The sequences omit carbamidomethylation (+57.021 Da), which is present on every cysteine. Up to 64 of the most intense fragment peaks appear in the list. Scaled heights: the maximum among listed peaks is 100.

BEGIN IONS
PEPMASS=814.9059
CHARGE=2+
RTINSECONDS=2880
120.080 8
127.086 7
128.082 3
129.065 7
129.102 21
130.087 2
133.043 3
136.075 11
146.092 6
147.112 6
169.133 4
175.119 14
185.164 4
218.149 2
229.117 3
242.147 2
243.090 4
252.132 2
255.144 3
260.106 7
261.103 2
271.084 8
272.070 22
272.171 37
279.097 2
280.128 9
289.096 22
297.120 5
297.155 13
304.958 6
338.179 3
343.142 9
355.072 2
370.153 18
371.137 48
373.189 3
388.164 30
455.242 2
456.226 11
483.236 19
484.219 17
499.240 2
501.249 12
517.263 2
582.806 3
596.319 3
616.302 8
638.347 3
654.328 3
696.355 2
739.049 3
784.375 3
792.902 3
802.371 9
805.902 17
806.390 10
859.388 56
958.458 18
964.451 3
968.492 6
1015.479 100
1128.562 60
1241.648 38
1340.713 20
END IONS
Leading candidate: QCVIIGVGGEQSEPR
Chance of being right: 0.99
Mods: only the fixed ones; Theoretical neutral mass: 1627.7988 Da; Backbone bonds with an ion: 10 of 14; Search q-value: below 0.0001; Protein: Profilin (DPMN_138957, A0A9D4G4V5); Precursor neutral mass: 1627.797 Da; Residues the ladder does not order: Q1-C2, G9-E10, Q11-E13
What each peak is: 133.043 = immonium C(cam), 175.119 = y(1), 255.144 = y(2)-17, 260.106 = internal CV, 261.103 = a(2), 271.084 = b(2)-18, 272.070 = b(2)-17, 272.171 = y(2), 289.096 = b(2), 370.153 = b(3)-18, 371.137 = b(3)-17, 373.189 = internal CVI, 388.164 = b(3), 483.236 = b(4)-18, 484.219 = b(4)-17, 499.240 = y(10)-18(2+), 501.249 = b(4), 596.319 = b(5)-18, 616.302 = y(5), 654.328 = b(6)-17, 802.371 = y(7), 805.902 = parent-18(2+), 806.390 = parent-17(2+), 859.388 = y(8), 958.458 = y(9), 1015.479 = y(10), 1128.562 = y(11), 1241.648 = y(12), 1340.713 = y(13)

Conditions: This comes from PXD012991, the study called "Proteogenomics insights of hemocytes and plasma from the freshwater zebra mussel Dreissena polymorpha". The sample comes from Dreissena polymorpha. Digestion enzyme: trypsin. The peptides were measured on Q Exactive.